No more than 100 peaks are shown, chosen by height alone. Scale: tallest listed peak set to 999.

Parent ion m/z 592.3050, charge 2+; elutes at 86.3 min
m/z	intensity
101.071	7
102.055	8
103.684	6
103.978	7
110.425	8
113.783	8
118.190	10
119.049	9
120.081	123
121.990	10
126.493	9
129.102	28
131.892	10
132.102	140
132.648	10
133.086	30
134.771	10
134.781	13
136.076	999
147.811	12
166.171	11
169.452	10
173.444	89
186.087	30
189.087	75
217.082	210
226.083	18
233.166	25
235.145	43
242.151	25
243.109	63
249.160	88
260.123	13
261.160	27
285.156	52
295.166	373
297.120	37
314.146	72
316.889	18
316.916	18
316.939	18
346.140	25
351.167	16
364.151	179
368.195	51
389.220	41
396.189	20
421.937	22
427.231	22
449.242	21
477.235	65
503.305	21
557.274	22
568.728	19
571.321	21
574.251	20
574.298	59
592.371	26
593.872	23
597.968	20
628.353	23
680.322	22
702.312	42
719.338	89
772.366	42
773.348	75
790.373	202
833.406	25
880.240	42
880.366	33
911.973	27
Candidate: SEFLQNAVYI
Reliability: 99%
Modifications: none; Formula: C55H82N12O17; Matched intensity: 74%; Backbone bonds with an ion: 7 of 9; From protein: Trafficking protein particle complex subunit 9 (TRAPPC9, Q96Q05); Location: 365-374; Taxon: Homo sapiens; Observed mass: 1182.595 Da
Fragment annotation: Q immonium 101.071 | E immonium 102.055 | F immonium 120.081 | y1 132.102 | Y immonium 136.076 | internal NA 186.087 | a2 189.087 | b2 217.082 | internal FL-CO 233.166 | internal LQ 242.151 | internal QN 243.109 | internal FL 261.160 | internal NAV 285.156 | y2 295.166 | internal QNA 314.146 | b3-H2O 346.140 | b3 364.151 | internal FLQ 389.220 | internal LQNA 427.231 | a4 449.242 | b4 477.235 | b6-NH3 702.312 | b6 719.338 | b7-H2O 772.366 | b7-NH3 773.348 | b7 790.373

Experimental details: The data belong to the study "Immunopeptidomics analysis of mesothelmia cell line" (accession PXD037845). The sample was sourced from Homo sapiens. Digestion: none; peptides measured without protease treatment. Tandem mass spectra were obtained on Orbitrap Fusion.